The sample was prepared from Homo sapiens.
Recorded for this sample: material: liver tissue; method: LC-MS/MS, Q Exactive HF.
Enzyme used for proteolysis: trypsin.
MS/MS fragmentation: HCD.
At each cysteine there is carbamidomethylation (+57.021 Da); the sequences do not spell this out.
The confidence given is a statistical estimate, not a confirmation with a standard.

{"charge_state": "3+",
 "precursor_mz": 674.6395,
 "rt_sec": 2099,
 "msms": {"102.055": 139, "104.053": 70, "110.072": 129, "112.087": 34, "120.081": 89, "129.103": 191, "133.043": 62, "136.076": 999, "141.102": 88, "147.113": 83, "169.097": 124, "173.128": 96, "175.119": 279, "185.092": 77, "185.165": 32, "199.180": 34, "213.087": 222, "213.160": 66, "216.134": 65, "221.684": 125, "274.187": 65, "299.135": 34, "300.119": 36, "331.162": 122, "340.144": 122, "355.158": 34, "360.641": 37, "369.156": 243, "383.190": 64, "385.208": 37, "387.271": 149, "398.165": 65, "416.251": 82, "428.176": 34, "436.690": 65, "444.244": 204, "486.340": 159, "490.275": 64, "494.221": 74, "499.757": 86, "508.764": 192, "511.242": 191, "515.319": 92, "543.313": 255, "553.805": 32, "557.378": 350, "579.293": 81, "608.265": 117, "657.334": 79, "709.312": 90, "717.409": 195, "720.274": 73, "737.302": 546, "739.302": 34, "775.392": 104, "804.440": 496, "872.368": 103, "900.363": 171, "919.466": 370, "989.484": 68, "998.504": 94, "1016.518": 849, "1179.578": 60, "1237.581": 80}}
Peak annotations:
ion	m/z
y(1) +R	175.119
y(2) +V	274.187
y(3) +L	387.271
y(4) +V	486.340
y(5) +A	557.378
y(6) +C	717.409
y(7) +S	804.440
y(8) +D	919.466
y(9) +P	1016.518
y(9)^2	508.764
y(10) +Y	1179.578
y(9)-18	998.504
y(9)-18^2	499.757
int PD-28	185.092
int VL-28	185.165
int PD	213.087
int VL	213.160
int PDS	300.119
immonium E	102.055
immonium M	104.053
immonium H	110.072
immonium R-17	112.087
immonium C(cam)	133.043
immonium Y	136.076
Peptide candidates: {"(ac)-MAHAM(ox)NEYPDSCAVLVR": "fair, 70%", "(ac)-M(ox)AHAMNEYPDSCAVLVR": "speculative, 20%"}
Species: Homo sapiens